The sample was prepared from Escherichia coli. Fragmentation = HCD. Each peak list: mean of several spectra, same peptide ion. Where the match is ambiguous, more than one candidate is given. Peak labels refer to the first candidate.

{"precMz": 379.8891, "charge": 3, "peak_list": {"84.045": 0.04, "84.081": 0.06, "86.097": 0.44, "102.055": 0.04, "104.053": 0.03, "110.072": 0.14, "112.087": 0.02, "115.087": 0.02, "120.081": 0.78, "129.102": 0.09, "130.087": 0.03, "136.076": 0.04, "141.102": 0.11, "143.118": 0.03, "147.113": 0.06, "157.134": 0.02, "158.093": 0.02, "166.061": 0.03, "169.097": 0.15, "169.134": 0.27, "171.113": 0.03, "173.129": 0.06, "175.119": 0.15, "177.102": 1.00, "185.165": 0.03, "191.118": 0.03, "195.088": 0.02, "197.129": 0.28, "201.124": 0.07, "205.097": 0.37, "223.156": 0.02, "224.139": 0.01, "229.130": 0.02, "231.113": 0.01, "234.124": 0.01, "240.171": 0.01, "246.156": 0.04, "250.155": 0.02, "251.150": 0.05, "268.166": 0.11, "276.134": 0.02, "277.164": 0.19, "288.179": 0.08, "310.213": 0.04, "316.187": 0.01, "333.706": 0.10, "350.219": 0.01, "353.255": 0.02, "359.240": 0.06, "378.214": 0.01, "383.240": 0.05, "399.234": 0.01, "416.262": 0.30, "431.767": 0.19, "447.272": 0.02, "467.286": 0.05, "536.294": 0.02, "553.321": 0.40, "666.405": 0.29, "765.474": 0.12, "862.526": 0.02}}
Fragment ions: 175.119 [y1], 246.156 [y2], 359.240 [y3], 416.262 [y4], 553.321 [y5], 277.164 [y5 2+], 666.405 [y6], 333.706 [y6 2+], 765.474 [y7], 383.240 [y7 2+], 862.526 [y8], 431.767 [y8 2+], 288.179 [y8 3+], 467.286 [y9 2+], 205.097 [b2], 276.134 [b3], 158.093 [y1-NH3], 229.130 [y2-NH3], 399.234 [y4-NH3], 536.294 [y5-NH3], 177.102 [a2], 141.102 [internal AP-CO], 143.118 [internal GI-CO], 169.097 [internal AP], 169.134 [internal PV-CO], 171.113 [internal GI], 195.088 [internal HG], 197.129 [internal PV], 223.156 [internal IH-CO], 251.150 [internal IH], 268.166 [internal APV], 310.213 [internal PVI], 350.219 [internal VIH], 447.272 [internal PVIH], 86.097 [imm. L/I], 110.072 [imm. H], 112.087 [imm. R-NH3], 120.081 [imm. F]
Putative peptide: GFAPVIHGIAR [confident]
Chemical formula: C53H84N16O12
Species: Escherichia coli